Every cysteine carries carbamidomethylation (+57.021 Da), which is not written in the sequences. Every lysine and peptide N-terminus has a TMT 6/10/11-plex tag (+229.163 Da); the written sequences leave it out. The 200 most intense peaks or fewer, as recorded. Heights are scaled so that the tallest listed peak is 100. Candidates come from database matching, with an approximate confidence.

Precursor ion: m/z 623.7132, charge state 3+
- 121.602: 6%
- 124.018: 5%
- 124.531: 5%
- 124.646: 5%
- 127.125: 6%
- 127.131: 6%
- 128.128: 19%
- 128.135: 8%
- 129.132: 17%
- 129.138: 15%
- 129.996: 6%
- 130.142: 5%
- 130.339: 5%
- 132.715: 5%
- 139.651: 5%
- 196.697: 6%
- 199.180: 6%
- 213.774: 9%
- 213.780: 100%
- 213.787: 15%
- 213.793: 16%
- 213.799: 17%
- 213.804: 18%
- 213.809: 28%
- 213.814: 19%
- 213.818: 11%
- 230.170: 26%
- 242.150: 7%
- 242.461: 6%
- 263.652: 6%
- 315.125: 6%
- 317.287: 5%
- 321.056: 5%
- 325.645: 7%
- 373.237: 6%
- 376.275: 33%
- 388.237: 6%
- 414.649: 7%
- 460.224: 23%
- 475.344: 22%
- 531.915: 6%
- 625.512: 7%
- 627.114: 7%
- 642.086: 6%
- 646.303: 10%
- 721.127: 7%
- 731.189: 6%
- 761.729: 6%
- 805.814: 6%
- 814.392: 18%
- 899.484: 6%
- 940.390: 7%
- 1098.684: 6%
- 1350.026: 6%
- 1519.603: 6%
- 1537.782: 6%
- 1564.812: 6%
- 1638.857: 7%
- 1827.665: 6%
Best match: DDWPALLQILVK
Match probability: 0.90
PTMs: only the fixed ones
Formula: C83[13C]8H147N17[15N]2O22
Theoretical neutral mass: 1868.1177 Da
Explained intensity: 31%
Bonds covered: 5 of 11
Peaks accounted for: 376.275 [y1], 230.170 [cleaved tag], 460.224 [b2], 475.344 [y2], 128.128 [reporter], 814.392 [b5], 129.132 [reporter], 129.138 [reporter], 646.303 [b3], 128.135 [reporter], 127.125 [reporter], 127.131 [reporter], 130.142 [reporter]

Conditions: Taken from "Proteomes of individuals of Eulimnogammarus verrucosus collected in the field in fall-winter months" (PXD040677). Conditions of this sample: organism: Eulimnogammarus verrucosus; material: whole body; setting: lake littoral, field collected. The peptides result from digestion with trypsin. Run on Q Exactive HF. The software merged each recognised isotope cluster into one peak at charge 1.